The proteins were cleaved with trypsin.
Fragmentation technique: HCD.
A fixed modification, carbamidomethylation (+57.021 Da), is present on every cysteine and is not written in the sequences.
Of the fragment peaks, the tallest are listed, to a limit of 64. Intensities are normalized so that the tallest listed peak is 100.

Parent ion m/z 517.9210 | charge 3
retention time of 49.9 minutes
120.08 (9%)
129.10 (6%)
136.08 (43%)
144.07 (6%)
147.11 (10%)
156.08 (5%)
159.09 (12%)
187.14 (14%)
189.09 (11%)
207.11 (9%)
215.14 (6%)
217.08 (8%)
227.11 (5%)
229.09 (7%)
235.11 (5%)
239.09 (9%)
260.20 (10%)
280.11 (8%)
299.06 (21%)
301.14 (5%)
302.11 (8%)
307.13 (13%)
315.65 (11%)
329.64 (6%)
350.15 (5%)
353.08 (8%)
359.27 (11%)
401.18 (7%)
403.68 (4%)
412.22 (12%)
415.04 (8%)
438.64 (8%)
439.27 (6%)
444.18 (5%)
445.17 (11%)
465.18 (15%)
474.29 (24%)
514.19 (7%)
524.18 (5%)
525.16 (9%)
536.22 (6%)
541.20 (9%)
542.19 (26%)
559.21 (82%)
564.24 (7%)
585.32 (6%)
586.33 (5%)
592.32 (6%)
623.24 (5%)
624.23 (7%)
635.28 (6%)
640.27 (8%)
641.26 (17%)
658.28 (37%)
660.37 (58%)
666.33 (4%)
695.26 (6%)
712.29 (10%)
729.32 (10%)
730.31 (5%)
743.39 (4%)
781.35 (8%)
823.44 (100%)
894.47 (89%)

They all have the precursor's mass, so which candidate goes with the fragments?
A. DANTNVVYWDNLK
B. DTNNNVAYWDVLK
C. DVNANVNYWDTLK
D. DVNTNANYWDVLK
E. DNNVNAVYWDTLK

B
Matched b and y ions by option: 2 for A, 13 for B, 2 for C, 8 for D and 2 for E.

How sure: 99%
Identified fragments:
147.11  y1 +K
260.20  y2 +L
359.27  y3 +V
474.29  y4 +D
660.37  y5 +W
823.44  y6 +Y
412.22  y6^2
894.47  y7 +A
217.08  b2 +DT
445.17  b4 +NN
559.21  b5 +N
658.28  b6 +V
729.32  b7 +A
129.10  y1-H2O
541.20  b5-H2O
542.19  b5-NH3
640.27  b6-H2O
641.26  b6-NH3
712.29  b7-NH3
189.09  a2
207.11  internal-AY-CO
229.09  internal-NN
235.11  internal-AY
302.11  internal-WD
350.15  internal-YW
401.18  internal-WDV
444.18  internal-TNNN
465.18  internal-YWD
564.24  internal-YWDV
136.08  immonium Y
159.09  immonium W